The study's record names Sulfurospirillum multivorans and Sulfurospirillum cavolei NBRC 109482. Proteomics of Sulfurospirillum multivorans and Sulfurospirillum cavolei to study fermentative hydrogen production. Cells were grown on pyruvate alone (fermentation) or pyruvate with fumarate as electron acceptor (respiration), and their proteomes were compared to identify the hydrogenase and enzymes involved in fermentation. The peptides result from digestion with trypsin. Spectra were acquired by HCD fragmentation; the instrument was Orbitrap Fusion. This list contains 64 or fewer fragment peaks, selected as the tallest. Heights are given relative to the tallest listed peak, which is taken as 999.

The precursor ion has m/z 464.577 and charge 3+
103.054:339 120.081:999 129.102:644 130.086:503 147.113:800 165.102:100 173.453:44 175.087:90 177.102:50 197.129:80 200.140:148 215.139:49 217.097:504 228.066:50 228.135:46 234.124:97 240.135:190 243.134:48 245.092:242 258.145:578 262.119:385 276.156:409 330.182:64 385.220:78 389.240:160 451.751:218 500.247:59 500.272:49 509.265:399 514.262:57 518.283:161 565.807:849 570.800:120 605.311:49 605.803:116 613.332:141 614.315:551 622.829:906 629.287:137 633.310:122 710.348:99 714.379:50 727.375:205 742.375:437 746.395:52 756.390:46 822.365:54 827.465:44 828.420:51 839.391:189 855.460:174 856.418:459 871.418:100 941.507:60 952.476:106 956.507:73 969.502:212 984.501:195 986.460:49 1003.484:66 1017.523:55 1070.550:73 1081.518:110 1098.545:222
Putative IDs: {"FNIDRIDEIEK": 0.99}
Modifications: none
Elemental formula: C61H98N16O21
Matched intensity: 60%
Protein's organism: Sulfurospirillum multivorans
Order not fixed by the main ion series: none
Identified fragments: 147.113 [y1]; 276.156 [y2]; 389.240 [y3]; 518.283 [y4]; 633.310 [y5]; 746.395 [y6]; 451.751 [y7++]; 1017.523 [y8]; 509.265 [y8++]; 565.807 [y9++]; 622.829 [y10++]; 262.119 [b2]; 1003.484 [b8]; 129.102 [y1-H2O]; 130.086 [y1-NH3]; 258.145 [y2-H2O]; 500.272 [y4-H2O]; 245.092 [b2-NH3]; 986.460 [b8-NH3]; 234.124 [a2]; 200.140 [internal-NI-CO]; 215.139 [internal-EI-CO]; 228.135 [internal-NI]; 243.134 [internal-EI]; 385.220 [internal-IDR]; 500.247 [internal-DRID]; 514.262 [internal-RIDE]; 120.081 [immonium F]